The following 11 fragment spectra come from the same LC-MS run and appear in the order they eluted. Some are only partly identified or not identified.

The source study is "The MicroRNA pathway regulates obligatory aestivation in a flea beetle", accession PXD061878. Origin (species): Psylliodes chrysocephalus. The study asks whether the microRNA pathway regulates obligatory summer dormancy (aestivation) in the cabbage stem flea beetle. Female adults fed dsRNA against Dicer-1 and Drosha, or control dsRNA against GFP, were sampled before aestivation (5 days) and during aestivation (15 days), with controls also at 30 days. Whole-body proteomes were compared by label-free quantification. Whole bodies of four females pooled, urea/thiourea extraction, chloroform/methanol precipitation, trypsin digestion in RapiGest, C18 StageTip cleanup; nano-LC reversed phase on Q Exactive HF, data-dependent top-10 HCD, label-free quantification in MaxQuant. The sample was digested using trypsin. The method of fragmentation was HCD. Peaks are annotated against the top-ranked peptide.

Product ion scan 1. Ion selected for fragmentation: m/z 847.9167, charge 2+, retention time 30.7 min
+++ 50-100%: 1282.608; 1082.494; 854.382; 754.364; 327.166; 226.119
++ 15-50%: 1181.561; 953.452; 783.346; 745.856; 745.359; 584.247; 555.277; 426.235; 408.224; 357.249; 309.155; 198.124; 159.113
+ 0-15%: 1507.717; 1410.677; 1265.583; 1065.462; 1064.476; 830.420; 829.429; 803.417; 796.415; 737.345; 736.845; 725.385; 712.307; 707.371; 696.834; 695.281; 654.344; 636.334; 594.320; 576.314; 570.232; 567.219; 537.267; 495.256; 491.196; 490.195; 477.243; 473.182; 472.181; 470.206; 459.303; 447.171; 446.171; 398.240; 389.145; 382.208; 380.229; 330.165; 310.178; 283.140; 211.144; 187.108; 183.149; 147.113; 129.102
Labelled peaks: y1-H2O = 129.102, y1 = 147.113, a2 = 159.113, b2 = 187.108, internal-PQ-CO = 198.124, internal-PQ = 226.119, internal-PQT-H2O = 309.155, y2 = 310.178, internal-PQT = 327.166, internal-TVE = 330.165, internal-VPQT = 426.235, y3 = 470.206, b5-H2O = 495.256, internal-PQTVE = 555.277, y4-NH3 = 567.219, y4 = 584.247, b6-H2O = 594.320, internal-PQTVEV = 654.344, y5-NH3 = 695.281, y12-H2O 2+ = 696.834, y5 = 712.307, y13-H2O 2+ = 745.359, y13-NH3 2+ = 745.856, y13 2+ = 754.364, y6 = 783.346, y7 = 854.382, y8 = 953.452, y9-H2O = 1064.476, y9-NH3 = 1065.462, y9 = 1082.494, y10 = 1181.561, y11-NH3 = 1265.583, y11 = 1282.608, y12 = 1410.677, y13 = 1507.717
Sequences that fit:
1. SVPQTVEVAAQNC(+57.02)YK via the M+1 peak | 99%
Modified residues: carbamidomethylation on C13
Residues whose order the peaks leave open: S1-V2

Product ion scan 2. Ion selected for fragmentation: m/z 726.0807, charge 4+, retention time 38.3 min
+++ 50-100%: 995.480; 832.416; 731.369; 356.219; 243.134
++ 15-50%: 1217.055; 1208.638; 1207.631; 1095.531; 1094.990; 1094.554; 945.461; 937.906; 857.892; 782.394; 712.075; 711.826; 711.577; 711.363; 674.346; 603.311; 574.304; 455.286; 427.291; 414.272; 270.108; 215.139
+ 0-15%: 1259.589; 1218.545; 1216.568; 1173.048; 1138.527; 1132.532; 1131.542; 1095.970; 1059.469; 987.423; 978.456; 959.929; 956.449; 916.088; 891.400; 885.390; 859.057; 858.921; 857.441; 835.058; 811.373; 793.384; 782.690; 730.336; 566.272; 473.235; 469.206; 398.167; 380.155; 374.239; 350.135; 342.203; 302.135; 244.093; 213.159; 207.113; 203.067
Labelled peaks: internal-N(+0.98)GA = 244.093, b3 = 270.108, b5-H2O = 380.155, b5 = 398.167, y4 = 414.272, b6 = 469.206, y8 2+ = 473.235, y9 2+ = 566.272, y5 = 574.304, y6 = 711.363, y27 4+ = 711.577, y27 4+ iso1 = 711.826, y27 4+ iso2 = 712.075, y19 3+ = 730.336, y7 = 782.394, y22 3+ = 811.373, y23 3+ = 835.058, b19 2+ = 885.390, y15 2+ = 891.400, y26 3+ = 916.088, y8 = 945.461, y16 2+ = 959.929, y18 2+ = 1059.469, y19 2+ = 1094.990, y9 = 1131.542, y21 2+ = 1173.048, y22 2+ = 1216.568, y11 = 1259.589
Sequences that fit:
1. GPN(+0.98)GAASGVAAQHSQC(+57.02)FGAWYAHC(+57.02)PGLK via the M+1 peak | 90%
Modified residues: deamidation on N3, carbamidomethylation on C16 and carbamidomethylation on C24
Residues whose order the peaks leave open: G4-A5, G8-V9, A11-Q12, S14-F17, G18-A19, P25-K28

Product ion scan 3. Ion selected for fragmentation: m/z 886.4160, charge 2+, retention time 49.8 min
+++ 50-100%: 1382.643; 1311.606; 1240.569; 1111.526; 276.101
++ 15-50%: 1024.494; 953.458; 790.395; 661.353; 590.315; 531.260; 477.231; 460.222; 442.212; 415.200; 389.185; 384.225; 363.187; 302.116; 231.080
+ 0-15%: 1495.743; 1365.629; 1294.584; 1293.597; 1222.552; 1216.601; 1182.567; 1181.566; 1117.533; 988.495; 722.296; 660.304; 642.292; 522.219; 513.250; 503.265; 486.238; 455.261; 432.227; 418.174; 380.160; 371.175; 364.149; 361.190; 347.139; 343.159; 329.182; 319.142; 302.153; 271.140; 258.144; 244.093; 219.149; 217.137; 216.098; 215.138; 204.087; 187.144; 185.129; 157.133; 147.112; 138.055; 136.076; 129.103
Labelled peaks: y1-H2O = 129.103, Imm-Y = 136.076, y1 = 147.112, internal-LA-CO = 157.133, internal-LA = 185.129, y2-H2O = 258.144, b3 = 276.101, internal-GML = 302.153, a4 = 361.190, y3 = 363.187, internal-AYE = 364.149, b4-H2O = 371.175, b4 = 389.185, a5 = 432.227, b5-H2O = 442.212, b5 = 460.222, y4 = 477.231, a6 = 503.265, b6-H2O = 513.250, b6 = 531.260, y5 = 590.315, b7-H2O = 642.292, b7 = 660.304, y6 = 661.353, y7 = 790.395, y8 = 953.458, y9 = 1024.494, y10 = 1111.526, y11-H2O = 1222.552, y11 = 1240.569, y12-H2O = 1293.597, y12 = 1311.606, y13-NH3 = 1365.629, y13 = 1382.643
Sequences that fit:
1. SGMLAAESAYEALNSEK via the M+1 peak | 99%
Modified residues: none
Residues whose order the peaks leave open: S1-M3, S15-E16

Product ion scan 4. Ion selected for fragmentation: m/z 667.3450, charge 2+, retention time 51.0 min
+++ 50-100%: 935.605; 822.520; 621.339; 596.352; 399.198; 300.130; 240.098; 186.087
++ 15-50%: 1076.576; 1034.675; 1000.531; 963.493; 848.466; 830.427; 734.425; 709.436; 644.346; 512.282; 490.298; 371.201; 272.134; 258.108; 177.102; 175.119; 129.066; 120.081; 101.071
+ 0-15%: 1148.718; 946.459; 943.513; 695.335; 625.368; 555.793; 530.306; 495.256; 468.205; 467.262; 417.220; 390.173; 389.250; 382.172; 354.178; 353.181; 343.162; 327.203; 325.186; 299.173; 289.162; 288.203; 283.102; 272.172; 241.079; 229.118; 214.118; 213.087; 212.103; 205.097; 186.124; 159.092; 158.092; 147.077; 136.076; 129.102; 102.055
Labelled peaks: Imm-Q = 101.071, a1 = 102.055, y1-NH3 = 158.092, y1 = 175.119, b2-H2O = 240.098, b2-NH3 = 241.079, b2 = 258.108, y2 = 288.203, internal-LN(+0.98)N = 343.162, b3-H2O = 353.181, y3 = 389.250, b4-H2O = 468.205, y4 = 490.298, y5 = 621.339, b6-H2O = 695.335, y6 = 734.425, y7 = 848.466, y8-NH3 = 946.459, y8 = 963.493, y9 = 1076.576
Sequences that fit:
1. EQLN(+0.98)NLMTTLR | 99%
Modified residues: deamidation on N4
Residues whose order the peaks leave open: E1-Q2

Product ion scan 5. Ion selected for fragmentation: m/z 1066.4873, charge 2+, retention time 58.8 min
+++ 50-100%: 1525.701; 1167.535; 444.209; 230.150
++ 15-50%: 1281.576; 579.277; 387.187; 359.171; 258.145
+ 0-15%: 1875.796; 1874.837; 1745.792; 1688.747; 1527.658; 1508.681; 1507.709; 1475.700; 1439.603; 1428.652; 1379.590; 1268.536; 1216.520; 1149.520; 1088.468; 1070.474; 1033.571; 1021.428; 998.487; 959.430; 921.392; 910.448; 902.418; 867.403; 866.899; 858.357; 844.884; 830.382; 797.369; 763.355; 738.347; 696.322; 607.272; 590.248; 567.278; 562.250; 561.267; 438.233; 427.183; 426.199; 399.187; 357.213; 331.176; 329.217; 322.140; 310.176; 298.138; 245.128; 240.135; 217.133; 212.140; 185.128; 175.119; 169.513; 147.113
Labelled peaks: y1 = 147.113, internal-PF-CO = 217.133, a2 = 230.150, b2-H2O = 240.135, internal-PF = 245.128, b2 = 258.145, y2 = 310.176, internal-PFN = 359.171, b3 = 387.187, b4-H2O = 426.199, y3 = 438.233, b4 = 444.209, y4 = 567.278, a5 = 579.277, b5 = 607.272, y5 = 696.322, y12 2+ = 763.355, y6 = 797.369, y13 2+ = 844.884, y7 = 910.448, y8 = 1070.474, y9-H2O = 1149.520, y9 = 1167.535, y10 = 1281.576, y11 = 1428.652, y12-NH3 = 1508.681, y12 = 1525.701, y13 = 1688.747, y14 = 1745.792, y15 = 1874.837
Sequences that fit:
1. (+57.02)-SLEGYPFNPC(+57.02)LTEEQYK | 70%

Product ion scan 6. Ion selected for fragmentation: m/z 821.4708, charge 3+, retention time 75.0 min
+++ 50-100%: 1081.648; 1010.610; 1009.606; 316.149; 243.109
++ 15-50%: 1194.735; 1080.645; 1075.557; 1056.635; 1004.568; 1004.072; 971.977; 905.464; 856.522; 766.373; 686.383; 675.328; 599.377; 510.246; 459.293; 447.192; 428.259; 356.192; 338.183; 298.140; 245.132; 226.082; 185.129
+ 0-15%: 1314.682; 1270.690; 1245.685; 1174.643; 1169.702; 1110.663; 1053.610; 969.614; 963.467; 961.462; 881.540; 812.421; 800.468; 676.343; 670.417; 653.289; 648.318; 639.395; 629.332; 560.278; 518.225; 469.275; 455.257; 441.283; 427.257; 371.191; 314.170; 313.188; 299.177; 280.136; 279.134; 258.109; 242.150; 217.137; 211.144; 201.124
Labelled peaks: b2-NH3 = 226.082, b2 = 243.109, b3-H2O = 338.183, b3 = 356.192, y4-H2O = 441.283, b4 = 455.257, y4 = 459.293, y16 2+ = 881.540, y18 2+ = 1004.072, y18 2+ iso1 = 1004.568, y19 2+ = 1053.610
Sequences that fit:
1. NQLVNMSTVLNQAIHIIIPSKK via the M+1 peak | 60%

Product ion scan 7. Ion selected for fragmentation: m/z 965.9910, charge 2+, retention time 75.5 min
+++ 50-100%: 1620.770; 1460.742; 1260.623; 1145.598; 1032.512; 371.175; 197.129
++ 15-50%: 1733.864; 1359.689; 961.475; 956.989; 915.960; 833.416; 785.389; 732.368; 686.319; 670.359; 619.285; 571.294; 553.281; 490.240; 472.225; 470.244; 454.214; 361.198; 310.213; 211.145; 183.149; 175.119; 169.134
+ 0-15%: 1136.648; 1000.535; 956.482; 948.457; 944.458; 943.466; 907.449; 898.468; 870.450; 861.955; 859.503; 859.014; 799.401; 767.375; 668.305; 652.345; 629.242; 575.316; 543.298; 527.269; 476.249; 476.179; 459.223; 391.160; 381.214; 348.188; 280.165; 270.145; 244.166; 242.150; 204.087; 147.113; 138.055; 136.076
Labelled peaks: a2 = 169.134, y1 = 175.119, internal-PL-CO = 183.149, b2 = 197.129, internal-PL = 211.145, b3 = 310.213, y2 = 361.198, internal-PLC(+57.02) = 371.175, b4 = 470.244, internal-PLC(+57.02)T = 472.225, internal-C(+57.02)TVD = 476.179, y3 = 490.240, a5 = 543.298, b5-H2O = 553.281, b5 = 571.294, y4 = 619.285, b6-H2O = 652.345, b6 = 670.359, internal-PLC(+57.02)TVD = 686.319, y5 = 732.368, b7-H2O = 767.375, b7 = 785.389, y6 = 833.416, b8 = 898.468, y15-NH3 2+ = 907.449, y15 2+ = 915.960, y7-H2O = 943.466, y7-NH3 = 944.458, precursor-H2O 2+ = 956.482, precursor-H2O 2+ iso1 = 956.989, y7 = 961.475, y8 = 1032.512, y9 = 1145.598, y10 = 1260.623, y11 = 1359.689, y12 = 1460.742, y13 = 1620.770, y14 = 1733.864
Sequences that fit:
1. VPLC(+57.02)TVDLAQTIEEWR via the M+1 peak | 99%
Modified residues: carbamidomethylation on C4
Residues whose order the peaks leave open: none

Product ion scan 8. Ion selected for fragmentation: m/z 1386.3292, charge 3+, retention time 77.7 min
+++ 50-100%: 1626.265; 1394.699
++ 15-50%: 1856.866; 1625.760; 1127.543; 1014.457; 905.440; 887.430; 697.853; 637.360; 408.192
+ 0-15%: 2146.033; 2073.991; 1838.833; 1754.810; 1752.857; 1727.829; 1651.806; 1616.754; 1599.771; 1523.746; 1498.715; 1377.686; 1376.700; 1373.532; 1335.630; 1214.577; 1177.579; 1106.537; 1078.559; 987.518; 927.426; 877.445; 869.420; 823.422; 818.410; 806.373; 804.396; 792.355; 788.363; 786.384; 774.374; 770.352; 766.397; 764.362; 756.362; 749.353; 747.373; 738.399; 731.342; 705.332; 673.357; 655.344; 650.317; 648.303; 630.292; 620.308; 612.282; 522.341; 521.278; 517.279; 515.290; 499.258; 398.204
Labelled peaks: y3 = 408.192, y4 = 521.278, a7 = 620.308, b7-H2O = 630.292, internal-PPLTID = 637.360, b7 = 648.303, y5 = 650.317, y12 2+ = 697.853, b8-H2O = 731.342, b8 = 749.353, y6 = 764.362, b9-H2O = 788.363, b9 = 806.373, a10 = 877.445, b10-H2O = 887.430, b10 = 905.440, y7 = 927.426, y8 = 1014.457, y9 = 1127.543, y22 2+ = 1214.577, y12-H2O = 1376.700, y12-NH3 = 1377.686, y12 = 1394.699, y13 = 1523.746, y14 = 1651.806, y15 = 1752.857, y18 = 2073.991
Sequences that fit:
1. MTSASGITGVPPLTIDEGPGEAGTYTQEPGLLSYNEIC(+57.02)TK via the M+2 peak | 90%
Modified residues: carbamidomethylation on C38
Residues whose order the peaks leave open: M1-I7, P11-G18, P19-A22, G23-Y25, P29-L31, C38-K40

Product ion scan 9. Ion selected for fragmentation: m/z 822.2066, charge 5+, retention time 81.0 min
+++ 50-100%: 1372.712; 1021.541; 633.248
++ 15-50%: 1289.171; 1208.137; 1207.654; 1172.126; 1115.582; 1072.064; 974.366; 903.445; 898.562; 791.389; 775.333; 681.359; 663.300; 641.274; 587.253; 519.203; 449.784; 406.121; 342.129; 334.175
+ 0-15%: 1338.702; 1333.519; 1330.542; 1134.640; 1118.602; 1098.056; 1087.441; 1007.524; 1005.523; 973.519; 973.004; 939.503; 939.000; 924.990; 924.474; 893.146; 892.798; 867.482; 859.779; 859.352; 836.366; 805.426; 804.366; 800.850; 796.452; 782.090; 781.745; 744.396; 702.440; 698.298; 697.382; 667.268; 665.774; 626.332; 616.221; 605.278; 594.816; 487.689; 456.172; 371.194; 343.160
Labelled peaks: internal-VYA = 334.175, internal-PED = 342.129, internal-ADGV = 343.160, internal-DGVV = 371.194, b3 = 406.121, internal-NPED = 456.172, b4 = 519.203, b5-NH3 = 616.221, b5 = 633.248, internal-PEDIAD = 641.274, y6 = 663.300, y18 3+ = 681.359, y21 3+ = 781.745, y7 = 791.389, y22 3+ = 805.426, b7 = 859.352, y23 3+ = 859.779, y24 3+ = 892.798, y16 2+ = 924.474, y17 2+ = 973.004, b8 = 974.366, y9 = 1005.523, y18 2+ = 1021.541, y19 2+ = 1072.064, b9 = 1087.441, y20 2+ = 1115.582, y10 = 1118.602, y21 2+ = 1172.126, y22 2+ = 1207.654, y23 2+ = 1289.171, b12 = 1330.542, y24 2+ = 1338.702
Sequences that fit:
1. NC(+57.02)MLNPEDIADGVVYALSTPPHVQVHEITIKPVGEDF via the M+2 peak | 99%
Modified residues: carbamidomethylation on C2
Residues whose order the peaks leave open: N1-M3, P6-E7, A10-G12, H22-E27, T29-I30, P32-F37

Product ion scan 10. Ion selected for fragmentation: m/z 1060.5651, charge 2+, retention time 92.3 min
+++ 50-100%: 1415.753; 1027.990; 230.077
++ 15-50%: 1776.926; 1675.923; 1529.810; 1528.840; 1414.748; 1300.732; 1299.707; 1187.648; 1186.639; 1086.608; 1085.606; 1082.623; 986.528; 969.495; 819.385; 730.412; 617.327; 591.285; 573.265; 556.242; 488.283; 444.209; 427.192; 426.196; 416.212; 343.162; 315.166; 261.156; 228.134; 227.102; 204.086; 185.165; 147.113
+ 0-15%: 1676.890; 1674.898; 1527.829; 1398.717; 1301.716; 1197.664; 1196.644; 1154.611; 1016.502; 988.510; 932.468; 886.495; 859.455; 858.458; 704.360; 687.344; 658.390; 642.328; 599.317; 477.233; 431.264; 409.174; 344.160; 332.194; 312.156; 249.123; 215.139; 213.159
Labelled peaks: y1 = 147.113, internal-LT = 215.139, internal-VQ = 228.134, b2 = 230.077, internal-TF = 249.123, y2 = 261.156, a3 = 315.166, b3 = 343.162, a4 = 416.212, b4-H2O = 426.196, b4 = 444.209, internal-N(+0.98)LTF = 477.233, y4 = 488.283, b5-H2O = 573.265, b5 = 591.285, y5-H2O = 599.317, y5 = 617.327, b6-NH3 = 687.344, b6 = 704.360, y6 = 730.412, b7 = 819.385, y7 = 858.458, y7 iso1 = 859.455, b8 = 932.468, y8-NH3 = 969.495, y8 = 986.528, b9-NH3 = 1016.502, y9 = 1085.606, y9 iso1 = 1086.608, y10 = 1186.639, y10 iso1 = 1187.648, y11 = 1299.707, y12 = 1414.748, y12 iso1 = 1415.753, y13 = 1527.829, y13 iso1 = 1528.840, y14 = 1674.898
Sequences that fit:
1. NN(+0.98)LTFLDLTVQQIENLNK via the M+2 peak | 45%
2. N(+0.98)NLTFLDLTVQQIENLNK via the M+2 peak | 45%

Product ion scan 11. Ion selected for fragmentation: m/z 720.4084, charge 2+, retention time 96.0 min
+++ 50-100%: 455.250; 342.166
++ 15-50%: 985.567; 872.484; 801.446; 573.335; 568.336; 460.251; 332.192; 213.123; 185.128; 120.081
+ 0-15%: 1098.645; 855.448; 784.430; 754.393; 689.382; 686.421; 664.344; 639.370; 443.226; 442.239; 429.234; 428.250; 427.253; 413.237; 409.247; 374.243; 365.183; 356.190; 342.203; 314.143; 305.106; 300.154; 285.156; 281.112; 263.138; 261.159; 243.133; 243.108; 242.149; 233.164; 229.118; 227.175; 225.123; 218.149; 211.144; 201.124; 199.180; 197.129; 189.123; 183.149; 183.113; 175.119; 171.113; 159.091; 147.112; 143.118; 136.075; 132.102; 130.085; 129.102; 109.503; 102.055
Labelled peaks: Imm-E = 102.055, y1-H2O = 129.102, y1-NH3 = 130.085, y1 = 147.112, a2 = 185.128, internal-IL-CO = 199.180, y2-NH3 = 201.124, b2 = 213.123, y2 = 218.149, internal-IE-H2O = 225.123, internal-IL = 227.175, internal-DI = 229.118, internal-IQ = 242.149, internal-QN = 243.108, internal-IE = 243.133, internal-LAD = 300.154, y3 = 332.192, b3 = 342.166, internal-DII = 342.203, internal-IQN = 356.190, internal-ILAD = 413.237, a4 = 427.253, y4-H2O = 442.239, y4-NH3 = 443.226, b4 = 455.250, y4 = 460.251, b5 = 568.336, y5 = 573.335, b6 = 639.370, y6 = 686.421, b7 = 754.393, y7 = 801.446, y8 = 872.484, y9 = 985.567, y10 = 1098.645
Sequences that fit:
1. (+27.99)-AIEILADIIQNAK | 90%
Modified residues: formylation on the N-terminus
Residues whose order the peaks leave open: A1-I2